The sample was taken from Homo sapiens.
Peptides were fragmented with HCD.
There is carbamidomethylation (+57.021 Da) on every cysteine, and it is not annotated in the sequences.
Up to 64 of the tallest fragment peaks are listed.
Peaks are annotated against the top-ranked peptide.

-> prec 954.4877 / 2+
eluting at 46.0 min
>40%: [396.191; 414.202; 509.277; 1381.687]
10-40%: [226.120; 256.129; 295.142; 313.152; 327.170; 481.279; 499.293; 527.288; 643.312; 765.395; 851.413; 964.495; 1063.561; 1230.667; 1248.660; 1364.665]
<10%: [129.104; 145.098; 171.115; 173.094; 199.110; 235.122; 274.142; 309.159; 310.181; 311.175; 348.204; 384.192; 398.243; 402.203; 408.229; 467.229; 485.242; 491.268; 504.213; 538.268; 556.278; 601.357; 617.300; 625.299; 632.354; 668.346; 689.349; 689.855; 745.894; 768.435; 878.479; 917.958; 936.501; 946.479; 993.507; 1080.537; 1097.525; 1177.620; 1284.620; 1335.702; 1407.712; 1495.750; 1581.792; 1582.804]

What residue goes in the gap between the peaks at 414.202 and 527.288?
The distance between the peaks is 113.086, which fits the residue mass of leucine or isoleucine (L/I), 113.084.

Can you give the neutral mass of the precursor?
1906.961 Da [(m/z − 1.00728) × 2].

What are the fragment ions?
y6+ (668.346); y7+ (765.395); y8+ (878.479); y9+ (993.507); y11+ (1284.620); y12+ (1381.687); y14+ (1581.792); b2+ (199.110); b3+ (327.170); b4+ (414.202); b5+ (527.288); b12++ (689.349); b13++ (745.894); y12-NH3+ (1364.665); b3-H2O+ (309.159); b4-H2O+ (396.191); b5-H2O+ (509.277); a2+ (171.115); a5+ (499.293); internal-PQ (226.120); internal-PH (235.122); internal-PQS-H2O (295.142); internal-PQS (313.152); internal-LPH (348.204); internal-LVNA (398.243); internal-PYQD (504.213); internal-PYQDL (617.300); internal-PHLVNA (632.354); b12++ iso1 (689.855); y14+ iso1 (1582.804)

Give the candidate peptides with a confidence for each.
TPQSIPYQDLPHLVNAD
Probability: 99%

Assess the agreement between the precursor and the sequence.
The computed m/z is 954.4785; the error is therefore +9.6 ppm.